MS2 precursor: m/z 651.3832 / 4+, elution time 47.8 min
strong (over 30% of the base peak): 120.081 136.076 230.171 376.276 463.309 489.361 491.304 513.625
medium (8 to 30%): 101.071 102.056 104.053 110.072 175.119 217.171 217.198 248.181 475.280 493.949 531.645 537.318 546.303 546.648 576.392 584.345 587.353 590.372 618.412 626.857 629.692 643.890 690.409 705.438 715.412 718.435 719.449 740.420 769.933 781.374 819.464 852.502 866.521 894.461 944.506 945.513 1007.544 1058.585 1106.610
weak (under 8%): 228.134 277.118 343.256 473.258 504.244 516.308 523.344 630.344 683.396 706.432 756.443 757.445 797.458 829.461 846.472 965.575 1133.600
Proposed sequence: [+229.1629]-K[+229.1629]LEEQSLHDVLFELSK[+229.1629] (almost certain, 99%)
Modifications: a TMT 6/10/11-plex tag on the N-terminus, a TMT 6/10/11-plex tag on K1 and a TMT 6/10/11-plex tag on K16
Molecular formula: C110[13C]12H199N24[15N]3O34
Precursor error: +1.9 ppm
Bond coverage: 10 of 15
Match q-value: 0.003
Measured neutral mass: 2601.504 Da
Ion assignments: 101.07 (Imm-Q); 102.06 (Imm-E); 110.07 (Imm-H); 120.08 (Imm-F); 230.17 (cleaved tag); 277.12 (int FE); 376.28 (y1); 463.31 (y2); 475.28 (b8+++); 513.63 (b9+++); 546.65 (b10+++); 576.39 (y3); 584.35 (b11+++); 587.35 (b6++); 643.89 (b7++); 705.44 (y4); 715.41 (y10++); 769.93 (b9++); 819.46 (b10++); 852.50 (y5)

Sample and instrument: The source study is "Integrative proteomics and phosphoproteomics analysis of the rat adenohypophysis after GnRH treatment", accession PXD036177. The material is from Rattus norvegicus. Proteins were subjected to digestion with trypsin. Setup: Q Exactive HF, HCD.